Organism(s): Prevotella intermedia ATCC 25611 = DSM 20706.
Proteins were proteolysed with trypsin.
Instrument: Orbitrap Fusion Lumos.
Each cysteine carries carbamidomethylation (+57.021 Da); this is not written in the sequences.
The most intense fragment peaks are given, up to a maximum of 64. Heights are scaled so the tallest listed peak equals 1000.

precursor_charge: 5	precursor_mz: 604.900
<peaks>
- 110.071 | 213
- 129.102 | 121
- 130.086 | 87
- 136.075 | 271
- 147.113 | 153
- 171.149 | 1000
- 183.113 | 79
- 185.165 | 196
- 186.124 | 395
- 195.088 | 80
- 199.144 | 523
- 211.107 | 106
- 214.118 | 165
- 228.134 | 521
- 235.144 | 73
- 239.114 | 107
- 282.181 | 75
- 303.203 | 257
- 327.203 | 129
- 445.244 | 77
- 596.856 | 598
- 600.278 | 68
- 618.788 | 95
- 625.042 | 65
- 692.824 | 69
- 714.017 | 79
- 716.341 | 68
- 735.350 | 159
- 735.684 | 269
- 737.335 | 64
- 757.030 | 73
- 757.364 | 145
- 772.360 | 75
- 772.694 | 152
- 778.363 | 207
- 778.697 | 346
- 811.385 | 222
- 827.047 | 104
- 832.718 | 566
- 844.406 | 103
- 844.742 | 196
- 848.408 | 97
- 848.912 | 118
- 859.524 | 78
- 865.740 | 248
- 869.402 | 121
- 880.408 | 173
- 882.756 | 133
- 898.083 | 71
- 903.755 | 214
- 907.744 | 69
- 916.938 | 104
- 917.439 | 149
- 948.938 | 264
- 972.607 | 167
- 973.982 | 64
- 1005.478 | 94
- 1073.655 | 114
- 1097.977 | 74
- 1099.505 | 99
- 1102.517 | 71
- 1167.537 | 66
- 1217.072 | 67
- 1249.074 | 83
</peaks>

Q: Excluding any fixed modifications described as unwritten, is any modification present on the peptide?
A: Yes, it is modified: oxidation on M21.

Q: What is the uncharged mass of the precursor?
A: Taking the proton mass 1.00728 off the m/z and then multiplying by 5 gives 3019.464 Da.

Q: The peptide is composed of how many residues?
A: 26 residues long.

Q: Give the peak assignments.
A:
y1 +K: 147.113
y3 +GV: 303.203
y9: 1099.505
y10^2 +H: 618.788
y15^2: 880.408
y16^2 +H: 948.938
y17^2 +L: 1005.478
y18^3 +H: 716.341
y19^2 +G: 1102.517
y19^3: 735.350
y20^3 +E: 778.363
y21^3 +Y: 832.718
y22^3 +V: 865.740
y23^3 +N: 903.755
b2 +VV: 199.144
y1-18: 129.102
y1-17: 130.086
y15-64^2: 848.408
y16-64^2: 916.938
a2: 171.149
internal NV-28: 186.124
internal GH: 195.088
internal NV: 214.118
internal IN: 228.134
internal VIN: 327.203
imm. H: 110.071
imm. Y: 136.075
y19^3 isotope: 735.684
y20^3 isotope: 778.697
y15-64^2 isotope: 848.912
y16-64^2 isotope: 917.439

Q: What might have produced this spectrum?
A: VVINVYEGHLHGYGVFHENKM[Oxidation]YDGVK [almost certain]

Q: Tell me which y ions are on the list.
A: y1, y3, y9, y10, y15, y16, y17, y18, y19, y20, y21, y22 and y23.

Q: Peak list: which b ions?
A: b2.

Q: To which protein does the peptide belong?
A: Uncharacterized protein (CTI16_00195, A0AAJ3RGZ3), residues 47 to 72 (shared; other genes: 3).